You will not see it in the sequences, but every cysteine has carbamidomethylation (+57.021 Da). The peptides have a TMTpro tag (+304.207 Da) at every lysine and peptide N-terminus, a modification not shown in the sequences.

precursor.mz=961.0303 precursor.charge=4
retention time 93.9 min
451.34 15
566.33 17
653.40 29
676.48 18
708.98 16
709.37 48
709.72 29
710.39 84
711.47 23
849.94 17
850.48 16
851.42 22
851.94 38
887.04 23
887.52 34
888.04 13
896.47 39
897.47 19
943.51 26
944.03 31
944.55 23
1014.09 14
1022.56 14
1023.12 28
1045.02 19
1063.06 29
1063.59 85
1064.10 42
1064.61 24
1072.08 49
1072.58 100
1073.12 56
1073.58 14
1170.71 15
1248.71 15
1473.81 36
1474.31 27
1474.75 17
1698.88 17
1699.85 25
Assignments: 451.34 -> y1; 566.33 -> y2; 653.40 -> y3; 709.37 -> b11²⁺; 710.39 -> y4; 711.47 -> y4 13C; 849.94 -> y13²⁺; 851.94 -> b14²⁺; 887.04 -> b15²⁺; 887.52 -> b5; 896.47 -> y5; 897.47 -> y5 13C; 944.03 -> b16²⁺; 1022.56 -> b18²⁺; 1063.06 -> b19-H2O²⁺; 1072.08 -> b19²⁺; 1248.71 -> b23²⁺; 1473.81 -> b27²⁺; 1698.88 -> y13
Potential peptides:
#1 RIVTLGQGSAETAIALGTVPVGVESYAWGSDK (confidence 90%)
Monoisotopic mass: 3840.0918 Da; Error: +0.1 ppm; Explained intensity: 48%; Bonds covered: 13 of 31; Protein: Putative ABC transporter, periplasmic iron-siderophore binding protein (KY5_7488c, A0A291QLW3); Residues: 67-98; Measured neutral mass: 3840.092 Da

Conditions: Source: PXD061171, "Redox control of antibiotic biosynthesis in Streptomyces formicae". The analysed material came from Streptomyces formicae. enzyme=trypsin. The peptide ions were fragmented by CID; the mass spectrometer was Orbitrap Eclipse. Fragment m/z values are accurate only to about 0.5.